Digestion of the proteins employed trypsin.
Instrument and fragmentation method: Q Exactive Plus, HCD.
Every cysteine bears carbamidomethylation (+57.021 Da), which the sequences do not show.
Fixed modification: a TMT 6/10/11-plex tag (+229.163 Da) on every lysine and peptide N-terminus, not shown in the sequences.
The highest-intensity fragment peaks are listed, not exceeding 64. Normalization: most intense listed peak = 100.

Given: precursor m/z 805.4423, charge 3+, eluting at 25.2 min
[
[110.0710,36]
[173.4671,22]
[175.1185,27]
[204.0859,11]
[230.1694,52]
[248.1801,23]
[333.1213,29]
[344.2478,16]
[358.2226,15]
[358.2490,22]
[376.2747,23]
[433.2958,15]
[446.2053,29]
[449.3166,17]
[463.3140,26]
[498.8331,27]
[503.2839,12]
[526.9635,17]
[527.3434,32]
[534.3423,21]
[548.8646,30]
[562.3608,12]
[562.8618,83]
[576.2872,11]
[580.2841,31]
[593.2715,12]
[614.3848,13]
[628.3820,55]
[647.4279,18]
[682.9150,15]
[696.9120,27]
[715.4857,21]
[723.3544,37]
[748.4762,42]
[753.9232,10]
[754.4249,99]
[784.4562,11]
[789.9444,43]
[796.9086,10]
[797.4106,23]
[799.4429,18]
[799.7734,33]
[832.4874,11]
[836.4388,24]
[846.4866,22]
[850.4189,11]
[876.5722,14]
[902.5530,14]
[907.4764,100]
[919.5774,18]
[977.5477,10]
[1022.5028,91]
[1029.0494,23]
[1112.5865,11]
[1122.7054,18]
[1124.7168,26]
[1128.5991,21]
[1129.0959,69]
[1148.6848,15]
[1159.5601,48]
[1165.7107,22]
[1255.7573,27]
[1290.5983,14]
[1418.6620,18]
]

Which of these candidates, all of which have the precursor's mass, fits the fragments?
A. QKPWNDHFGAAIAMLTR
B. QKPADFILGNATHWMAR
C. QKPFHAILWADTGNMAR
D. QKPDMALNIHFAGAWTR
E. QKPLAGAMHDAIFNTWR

(E)

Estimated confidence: confident, 99%
Annotated peaks: 907.4764 y7+; 754.4249 b10++; 1022.5028 y8+; 562.8618 b7++; 628.3820 b8++; 230.1694 tag ion; 1159.5601 y9+; 789.9444 b11++; 723.3544 y5+; 110.0710 H immonium; 799.7734 parent-NH3+++; 527.3434 b6++; 580.2841 y9++; 1255.7573 b8+; 696.9120 b9++; 175.1185 y1+; 498.8331 b5++; 463.3140 b4++; 1124.7168 b7+; 836.4388 y6+; 1029.0494 y16++; 358.2490 b2++; 846.4866 b12++; 715.4857 b2+; 799.4429 parent-H2O+++; 1418.6620 y12+; 1290.5983 y10+; 576.2872 y4+; 850.4189 y15++